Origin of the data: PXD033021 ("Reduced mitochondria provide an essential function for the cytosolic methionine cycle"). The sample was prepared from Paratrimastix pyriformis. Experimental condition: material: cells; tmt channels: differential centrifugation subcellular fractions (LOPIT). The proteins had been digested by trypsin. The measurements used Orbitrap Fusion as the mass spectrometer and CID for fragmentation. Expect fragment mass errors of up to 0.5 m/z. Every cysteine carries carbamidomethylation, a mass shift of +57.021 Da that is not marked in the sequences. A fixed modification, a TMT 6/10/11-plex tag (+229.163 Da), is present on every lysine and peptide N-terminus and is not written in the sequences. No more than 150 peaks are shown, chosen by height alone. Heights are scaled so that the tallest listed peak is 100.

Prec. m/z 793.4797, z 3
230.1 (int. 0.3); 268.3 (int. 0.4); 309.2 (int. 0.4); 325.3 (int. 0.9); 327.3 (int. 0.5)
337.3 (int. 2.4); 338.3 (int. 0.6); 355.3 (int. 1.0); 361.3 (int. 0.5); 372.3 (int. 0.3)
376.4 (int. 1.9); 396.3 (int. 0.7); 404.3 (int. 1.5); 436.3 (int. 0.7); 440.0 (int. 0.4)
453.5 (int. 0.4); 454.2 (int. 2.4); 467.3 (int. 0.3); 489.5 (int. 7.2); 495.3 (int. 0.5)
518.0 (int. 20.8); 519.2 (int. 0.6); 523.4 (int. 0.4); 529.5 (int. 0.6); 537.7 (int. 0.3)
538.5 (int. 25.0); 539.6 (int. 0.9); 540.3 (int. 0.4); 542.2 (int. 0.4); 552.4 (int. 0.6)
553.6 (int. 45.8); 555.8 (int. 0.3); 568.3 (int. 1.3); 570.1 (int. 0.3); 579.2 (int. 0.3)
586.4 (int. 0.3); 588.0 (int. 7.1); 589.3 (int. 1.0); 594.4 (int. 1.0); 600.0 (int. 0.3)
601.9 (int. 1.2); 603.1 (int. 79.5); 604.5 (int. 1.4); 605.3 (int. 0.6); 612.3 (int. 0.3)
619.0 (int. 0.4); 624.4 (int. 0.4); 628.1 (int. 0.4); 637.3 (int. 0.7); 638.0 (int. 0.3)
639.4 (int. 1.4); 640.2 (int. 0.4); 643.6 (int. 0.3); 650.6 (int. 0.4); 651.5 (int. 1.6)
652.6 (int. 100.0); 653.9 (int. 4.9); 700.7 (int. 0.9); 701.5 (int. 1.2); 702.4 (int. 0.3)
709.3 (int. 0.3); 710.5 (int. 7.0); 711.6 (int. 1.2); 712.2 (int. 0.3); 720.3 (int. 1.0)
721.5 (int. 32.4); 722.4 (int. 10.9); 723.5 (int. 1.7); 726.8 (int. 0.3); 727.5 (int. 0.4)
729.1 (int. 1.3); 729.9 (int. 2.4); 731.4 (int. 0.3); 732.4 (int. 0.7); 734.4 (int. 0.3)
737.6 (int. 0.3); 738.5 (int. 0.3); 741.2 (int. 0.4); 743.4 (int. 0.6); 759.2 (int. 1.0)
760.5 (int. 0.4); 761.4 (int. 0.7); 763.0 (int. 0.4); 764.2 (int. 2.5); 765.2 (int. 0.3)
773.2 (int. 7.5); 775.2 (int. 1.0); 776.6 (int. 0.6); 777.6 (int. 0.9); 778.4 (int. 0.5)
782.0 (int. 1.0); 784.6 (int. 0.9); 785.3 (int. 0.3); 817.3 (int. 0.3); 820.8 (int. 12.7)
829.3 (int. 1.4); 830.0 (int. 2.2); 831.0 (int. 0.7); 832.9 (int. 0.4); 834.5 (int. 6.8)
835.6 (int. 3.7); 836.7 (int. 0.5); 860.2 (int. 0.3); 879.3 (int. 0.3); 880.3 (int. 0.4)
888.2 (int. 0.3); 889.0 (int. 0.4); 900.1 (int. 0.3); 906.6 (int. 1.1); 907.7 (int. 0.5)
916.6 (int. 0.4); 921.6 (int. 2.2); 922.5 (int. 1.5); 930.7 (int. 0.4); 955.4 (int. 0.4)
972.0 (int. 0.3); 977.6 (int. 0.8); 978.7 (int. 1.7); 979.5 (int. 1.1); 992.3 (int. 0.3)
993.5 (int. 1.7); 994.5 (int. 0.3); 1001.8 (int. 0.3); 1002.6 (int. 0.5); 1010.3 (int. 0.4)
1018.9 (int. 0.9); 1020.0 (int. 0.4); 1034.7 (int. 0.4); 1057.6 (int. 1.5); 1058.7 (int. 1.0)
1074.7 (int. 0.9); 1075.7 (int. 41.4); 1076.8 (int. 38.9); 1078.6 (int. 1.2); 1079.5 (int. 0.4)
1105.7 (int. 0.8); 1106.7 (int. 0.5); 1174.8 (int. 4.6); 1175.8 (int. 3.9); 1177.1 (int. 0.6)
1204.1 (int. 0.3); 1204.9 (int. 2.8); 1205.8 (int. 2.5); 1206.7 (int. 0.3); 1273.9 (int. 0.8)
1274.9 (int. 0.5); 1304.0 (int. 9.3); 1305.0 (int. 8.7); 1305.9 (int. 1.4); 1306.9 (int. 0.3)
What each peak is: 721.5 y4+, 834.5 y5+, 921.6 y6+, 1075.7 y8+, 538.5 y8++, 1174.8 y9+, 588.0 y9++, 710.5 b6+, 518.0 b10++, 553.6 b11++, 1204.9 b12+, 603.1 b12++, 1304.0 b13+, 652.6 b13++, 773.2 b16++, 764.2 b16-H2O++, 820.8 b17-H2O++, 711.6 b6+ M+1, 722.4 y4+ M+1, 835.6 y5+ M+1, 922.5 y6+ M+1, 1175.8 y9+ M+1, 1205.8 b12+ M+1, 1305.0 b13+ M+1
Candidate: AAPVAAPVAGAVVPGSLPTFK - secure
Elemental formula: C106[13C]8H186N24[15N]2O28
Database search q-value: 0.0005
Protein: GTP-binding nuclear protein (PAPYR_169, A0ABQ8UYU6)
Peptide ends: one end was not made by the enzyme
Order taken from the database: A1-A6, P7-G10, P14-G15, P18-K21